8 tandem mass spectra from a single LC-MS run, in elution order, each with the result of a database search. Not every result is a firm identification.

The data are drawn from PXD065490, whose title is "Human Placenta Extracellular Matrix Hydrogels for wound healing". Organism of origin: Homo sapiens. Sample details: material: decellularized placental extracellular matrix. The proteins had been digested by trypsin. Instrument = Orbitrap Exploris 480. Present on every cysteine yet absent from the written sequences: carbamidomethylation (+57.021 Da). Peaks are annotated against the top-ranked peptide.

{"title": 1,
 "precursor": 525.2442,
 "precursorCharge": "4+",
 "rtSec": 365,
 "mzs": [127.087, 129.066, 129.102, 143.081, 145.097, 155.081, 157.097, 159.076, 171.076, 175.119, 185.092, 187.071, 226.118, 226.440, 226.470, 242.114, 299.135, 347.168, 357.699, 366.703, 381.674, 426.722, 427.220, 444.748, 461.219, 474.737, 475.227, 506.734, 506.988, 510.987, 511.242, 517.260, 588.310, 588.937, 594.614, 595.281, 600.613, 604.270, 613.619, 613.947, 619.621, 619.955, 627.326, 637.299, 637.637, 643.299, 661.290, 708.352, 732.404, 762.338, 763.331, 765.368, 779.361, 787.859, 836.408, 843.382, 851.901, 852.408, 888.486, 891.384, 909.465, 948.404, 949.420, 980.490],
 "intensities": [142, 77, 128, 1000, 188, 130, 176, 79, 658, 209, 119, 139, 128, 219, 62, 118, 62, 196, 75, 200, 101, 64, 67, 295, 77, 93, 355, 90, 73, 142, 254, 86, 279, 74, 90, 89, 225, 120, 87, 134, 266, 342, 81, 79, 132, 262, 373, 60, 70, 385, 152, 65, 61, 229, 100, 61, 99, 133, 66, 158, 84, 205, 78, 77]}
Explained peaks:
m/z 143.08: a2
m/z 171.08: b2
m/z 762.34: y7
m/z 661.29: y6
m/z 475.23: y4
m/z 619.96: y18^3+ isotope
m/z 619.62: y18^3+
m/z 643.30: y19^3+
m/z 511.24: y20^4+ isotope
m/z 787.86: y15^2+
m/z 600.61: y17^3+
m/z 175.12: y1
m/z 948.40: y9
m/z 347.17: y3
m/z 157.10: int P[Oxidation]A-CO
m/z 891.38: y8
m/z 510.99: y20^4+
m/z 127.09: int GP-CO
m/z 187.07: int GE
m/z 155.08: int GP
m/z 226.12: int PQ
m/z 604.27: y5
m/z 185.09: int P[Oxidation]A
m/z 242.11: b3
m/z 381.67: y7^2+
m/z 627.33: int P[Oxidation]RGDKG
m/z 159.08: int TG
m/z 129.07: int AG
m/z 299.14: b4
m/z 843.38: y16-NH3^2+
Call: GP[Oxidation]AGPQGP[Oxidation]RGDKGETGEQGDR, moderate, 65% or GPAGP[Oxidation]QGP[Oxidation]RGDKGETGEQGDR, very weak, 5%
These differ only in where the modification sits.
Precursor neutral mass: 2096.948 Da

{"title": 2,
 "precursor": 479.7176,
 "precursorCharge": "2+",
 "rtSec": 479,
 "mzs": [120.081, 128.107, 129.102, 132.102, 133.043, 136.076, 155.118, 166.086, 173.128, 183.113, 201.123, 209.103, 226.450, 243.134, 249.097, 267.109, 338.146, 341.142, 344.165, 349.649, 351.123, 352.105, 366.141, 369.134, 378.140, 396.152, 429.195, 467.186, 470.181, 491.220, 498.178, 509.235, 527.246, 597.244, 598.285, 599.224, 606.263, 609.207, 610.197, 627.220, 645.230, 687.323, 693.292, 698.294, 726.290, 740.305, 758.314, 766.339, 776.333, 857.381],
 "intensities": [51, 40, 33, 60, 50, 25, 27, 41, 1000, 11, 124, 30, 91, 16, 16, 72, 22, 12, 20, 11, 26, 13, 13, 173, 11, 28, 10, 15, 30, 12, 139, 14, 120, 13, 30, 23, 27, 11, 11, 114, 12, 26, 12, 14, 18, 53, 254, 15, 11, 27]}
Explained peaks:
m/z 173.13: a2
m/z 758.31: y6
m/z 369.13: int CAH
m/z 498.18: int CAHE
m/z 201.12: b2
m/z 527.25: y4
m/z 267.11: int HE
m/z 132.10: y1
m/z 740.31: y6-H2O
m/z 133.04: Imm-C(cam)
m/z 598.29: y5
m/z 209.10: int AH
m/z 396.15: int HEE
m/z 857.38: y7
m/z 338.15: int AHE
m/z 243.13: y2-H2O
m/z 249.10: int HE-H2O
m/z 467.19: int AHEE
m/z 509.24: y4-H2O
m/z 698.29: b6
m/z 349.65: b6^2+
m/z 378.14: int HEE-H2O
m/z 183.11: b2-H2O
m/z 429.20: y7^2+
Call: TVCAHEEL, very strong, 99%
Mods: only the fixed ones
Formula: C39H63N11O15S
Error: -2.0 ppm
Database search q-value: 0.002
Precursor neutral mass: 957.421 Da
Stretches of unproven order: H5-E6

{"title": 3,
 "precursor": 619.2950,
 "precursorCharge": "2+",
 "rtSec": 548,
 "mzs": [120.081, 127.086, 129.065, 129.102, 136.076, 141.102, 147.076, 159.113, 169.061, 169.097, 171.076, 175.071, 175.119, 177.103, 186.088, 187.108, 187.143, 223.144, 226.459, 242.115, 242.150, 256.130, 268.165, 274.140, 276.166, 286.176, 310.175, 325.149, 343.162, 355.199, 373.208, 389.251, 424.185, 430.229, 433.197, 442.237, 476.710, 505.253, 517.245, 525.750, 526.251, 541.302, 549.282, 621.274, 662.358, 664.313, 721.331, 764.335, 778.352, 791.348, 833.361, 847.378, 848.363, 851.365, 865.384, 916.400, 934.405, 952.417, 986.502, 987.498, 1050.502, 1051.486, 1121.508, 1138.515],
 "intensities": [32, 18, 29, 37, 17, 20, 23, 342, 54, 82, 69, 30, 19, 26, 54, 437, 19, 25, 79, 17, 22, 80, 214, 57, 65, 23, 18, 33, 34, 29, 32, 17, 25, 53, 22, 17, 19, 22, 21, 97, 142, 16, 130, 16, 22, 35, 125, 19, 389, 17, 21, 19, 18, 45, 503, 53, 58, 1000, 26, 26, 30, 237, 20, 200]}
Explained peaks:
m/z 952.42: y9
m/z 865.38: y8
m/z 187.11: b2
m/z 778.35: y7
m/z 159.11: a2
m/z 1051.49: y10
m/z 268.17: b3-H2O
m/z 1138.52: y11
m/z 526.25: y10^2+
m/z 549.28: y4
m/z 721.33: y6
m/z 169.10: b2-H2O
m/z 256.13: int SVS-H2O
m/z 276.17: y2
m/z 934.41: y9-H2O
m/z 274.14: int SVS
m/z 664.31: y5
m/z 373.21: b4
m/z 175.07: int SS
m/z 355.20: b4-H2O
m/z 147.08: int SS-CO
m/z 286.18: b3
m/z 433.20: y8^2+
m/z 517.25: y10-H2O^2+
m/z 476.71: y9^2+
m/z 847.38: y8-H2O
m/z 848.36: y8-NH3
m/z 389.25: y3
Call: VSVSSGGDCIRT, very strong, 99%
Mods: only the fixed ones
Formula: C48H84N16O20S
Error: -1.1 ppm
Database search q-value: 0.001
Precursor neutral mass: 1236.575 Da
Stretches of unproven order: R11-T12

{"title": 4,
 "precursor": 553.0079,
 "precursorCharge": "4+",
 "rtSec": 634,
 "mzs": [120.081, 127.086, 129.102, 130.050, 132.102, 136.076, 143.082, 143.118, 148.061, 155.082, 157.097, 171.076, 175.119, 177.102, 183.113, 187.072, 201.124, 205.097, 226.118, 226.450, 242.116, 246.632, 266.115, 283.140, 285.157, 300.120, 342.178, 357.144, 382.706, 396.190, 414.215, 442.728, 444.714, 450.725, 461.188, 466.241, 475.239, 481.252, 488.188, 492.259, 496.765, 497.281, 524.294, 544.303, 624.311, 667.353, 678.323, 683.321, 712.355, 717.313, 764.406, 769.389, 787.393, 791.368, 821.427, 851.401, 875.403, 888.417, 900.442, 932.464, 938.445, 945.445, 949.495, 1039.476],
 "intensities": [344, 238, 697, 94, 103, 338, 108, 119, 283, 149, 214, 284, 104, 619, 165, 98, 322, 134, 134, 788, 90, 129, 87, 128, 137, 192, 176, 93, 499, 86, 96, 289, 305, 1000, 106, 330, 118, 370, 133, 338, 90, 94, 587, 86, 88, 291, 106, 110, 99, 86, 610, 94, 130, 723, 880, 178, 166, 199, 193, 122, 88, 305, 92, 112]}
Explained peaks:
m/z 791.37: y7
m/z 481.25: b5
m/z 120.08: Imm-F
m/z 492.26: y4
m/z 444.71: y8^2+
m/z 945.45: y9
m/z 888.42: y8
m/z 300.12: int P[Oxidation]GE
m/z 851.40: b9
m/z 246.63: y4^2+
m/z 283.14: int GPQ
m/z 678.32: y6
m/z 175.12: y1
m/z 357.14: int GEP[Oxidation]G
m/z 242.12: int P[Oxidation]GA
m/z 396.19: y7^2+
Call: RGPP[Oxidation]GAP[Oxidation]GEMGPQGPP[Oxidation]GEP[Oxidation]GFR, very weak, 35%
Precursor neutral mass: 2208.002 Da

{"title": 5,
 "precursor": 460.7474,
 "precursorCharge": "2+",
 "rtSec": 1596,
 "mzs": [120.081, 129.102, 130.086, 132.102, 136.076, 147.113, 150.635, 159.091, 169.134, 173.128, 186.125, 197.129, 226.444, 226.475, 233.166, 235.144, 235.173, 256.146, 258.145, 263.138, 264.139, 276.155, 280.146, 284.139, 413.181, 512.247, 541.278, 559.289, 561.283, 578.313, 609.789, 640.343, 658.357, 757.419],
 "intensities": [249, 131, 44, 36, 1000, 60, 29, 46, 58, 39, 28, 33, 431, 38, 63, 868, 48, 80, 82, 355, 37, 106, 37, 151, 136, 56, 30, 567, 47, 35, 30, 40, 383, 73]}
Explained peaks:
m/z 136.08: Imm-Y
m/z 235.14: a2
m/z 559.29: y4
m/z 658.36: y5
m/z 263.14: b2
m/z 284.14: int PW
m/z 413.18: int PWE
m/z 129.10: y1-H2O
m/z 276.16: y2
m/z 258.15: y2-H2O
m/z 256.15: int PW-CO
m/z 757.42: y6
m/z 147.11: y1
m/z 169.13: int VP-CO
m/z 512.25: int VPWE
m/z 159.09: Imm-W
m/z 130.09: y1-NH3
m/z 640.34: y5-H2O
m/z 280.15: y4^2+
m/z 197.13: int VP
m/z 541.28: y4-H2O
Call: YVVPWEK, very strong, 99%
Mods: none
Formula: C46H65N9O11
Error: -0.1 ppm
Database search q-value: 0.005
Precursor neutral mass: 919.480 Da
Stretches of unproven order: P4-W5

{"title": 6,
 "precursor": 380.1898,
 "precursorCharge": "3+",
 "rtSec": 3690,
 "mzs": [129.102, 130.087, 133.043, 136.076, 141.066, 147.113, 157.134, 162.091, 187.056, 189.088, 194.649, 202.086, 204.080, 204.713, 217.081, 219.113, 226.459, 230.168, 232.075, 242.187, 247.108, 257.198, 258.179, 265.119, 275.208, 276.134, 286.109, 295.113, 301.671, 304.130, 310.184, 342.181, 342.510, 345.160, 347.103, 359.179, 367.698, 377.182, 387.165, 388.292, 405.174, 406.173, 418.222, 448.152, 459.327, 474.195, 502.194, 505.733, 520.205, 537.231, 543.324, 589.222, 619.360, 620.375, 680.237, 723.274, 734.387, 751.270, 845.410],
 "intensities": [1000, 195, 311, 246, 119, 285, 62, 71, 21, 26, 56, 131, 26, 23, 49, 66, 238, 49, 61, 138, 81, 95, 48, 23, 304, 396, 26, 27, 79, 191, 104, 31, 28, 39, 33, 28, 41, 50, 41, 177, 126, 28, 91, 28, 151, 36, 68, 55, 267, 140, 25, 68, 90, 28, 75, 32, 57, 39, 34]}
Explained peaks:
m/z 129.10: y1-H2O
m/z 276.13: a3
m/z 133.04: Imm-C(cam)
m/z 275.21: y2
m/z 147.11: y1
m/z 520.21: b5
m/z 136.08: Imm-Y
m/z 130.09: y1-NH3
m/z 304.13: b3
m/z 388.29: y3
m/z 459.33: y4
m/z 242.19: int IK
m/z 405.17: b4
m/z 141.07: b2
m/z 310.18: y5^2+
m/z 257.20: y2-H2O
m/z 418.22: y7^2+
m/z 619.36: y5
m/z 247.11: int T[Dehydrated]Y
m/z 301.67: y5-NH3^2+
m/z 680.24: b6
m/z 502.19: b5-H2O
m/z 219.11: int T[Dehydrated]Y-CO
m/z 232.08: int CA
m/z 734.39: y6
m/z 194.65: y3^2+
m/z 377.18: a4
m/z 230.17: y4^2+
m/z 217.08: int TD
m/z 258.18: y2-NH3
m/z 367.70: y6^2+
m/z 387.17: b4-H2O
m/z 751.27: b7
m/z 345.16: int CAI
m/z 347.10: int DCA
m/z 723.27: a7
m/z 448.15: int TDCA
m/z 189.09: int TD-CO
m/z 204.08: int CA-CO
m/z 265.12: int YT
Call: GT[Dehydrated]YTDCAIKK, moderate, 80% or GTYT[Dehydrated]DCAIKK, very weak, 5%
These differ only in where the modification sits.
Precursor neutral mass: 1137.548 Da

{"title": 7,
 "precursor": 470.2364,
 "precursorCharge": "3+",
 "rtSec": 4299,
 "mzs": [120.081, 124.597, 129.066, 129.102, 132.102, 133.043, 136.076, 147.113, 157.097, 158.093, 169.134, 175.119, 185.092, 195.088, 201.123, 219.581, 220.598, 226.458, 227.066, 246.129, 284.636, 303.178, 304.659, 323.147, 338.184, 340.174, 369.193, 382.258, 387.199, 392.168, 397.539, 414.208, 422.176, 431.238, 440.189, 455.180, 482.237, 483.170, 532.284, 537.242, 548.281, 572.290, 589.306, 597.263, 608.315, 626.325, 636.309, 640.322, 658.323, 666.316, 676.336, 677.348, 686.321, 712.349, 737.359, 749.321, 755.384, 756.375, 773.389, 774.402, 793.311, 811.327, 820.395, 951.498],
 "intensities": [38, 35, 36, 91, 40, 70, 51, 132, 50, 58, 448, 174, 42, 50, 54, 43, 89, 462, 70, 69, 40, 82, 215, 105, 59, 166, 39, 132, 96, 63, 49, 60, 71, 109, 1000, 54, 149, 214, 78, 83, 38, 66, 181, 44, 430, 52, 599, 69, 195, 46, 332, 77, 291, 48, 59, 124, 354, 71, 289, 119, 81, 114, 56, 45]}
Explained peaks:
m/z 440.19: b4
m/z 636.31: b6
m/z 608.32: a6
m/z 755.38: y7-H2O
m/z 676.34: y6
m/z 773.39: y7
m/z 658.32: y6-H2O
m/z 589.31: y5
m/z 175.12: y1
m/z 431.24: y3
m/z 387.20: y7^2+
m/z 220.60: b4^2+
m/z 537.24: b5
m/z 303.18: y2
m/z 532.28: y4
m/z 422.18: b4-H2O
m/z 227.07: b2
m/z 414.21: y3-NH3
m/z 158.09: y1-NH3
m/z 820.40: b8
m/z 157.10: int PS-CO
m/z 951.50: y9-H2O
m/z 185.09: int PS
Call: ED[Dehydrated]GRPVPSGTQQR, moderate, 65% or E[Dehydrated]DGRPVPSGTQQR, very weak, 15%
These differ only in where the modification sits.
Precursor neutral mass: 1407.687 Da

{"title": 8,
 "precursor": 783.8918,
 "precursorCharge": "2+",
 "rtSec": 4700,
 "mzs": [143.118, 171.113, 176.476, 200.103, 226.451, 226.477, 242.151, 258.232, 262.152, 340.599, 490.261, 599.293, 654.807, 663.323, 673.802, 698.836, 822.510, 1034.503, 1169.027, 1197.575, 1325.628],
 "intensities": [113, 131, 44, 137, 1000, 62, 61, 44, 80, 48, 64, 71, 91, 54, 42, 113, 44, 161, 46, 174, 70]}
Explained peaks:
m/z 1197.58: y10
m/z 1034.50: y9
m/z 200.10: int AQ
m/z 171.11: b2
m/z 698.84: y12^2+
m/z 143.12: a2
m/z 654.81: y11-NH3^2+
m/z 262.15: y2
m/z 599.29: y10^2+
m/z 1325.63: y11
m/z 490.26: y4
m/z 242.15: b3
m/z 663.32: y11^2+
Call: AVAQYSDDVKVESR, strong, 90%
Mods: none
Formula: C66H107N19O25
Error: +0.3 ppm
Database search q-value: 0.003
Precursor neutral mass: 1565.769 Da
Stretches of unproven order: A1-V2, S6-K10, V11-E12, S13-R14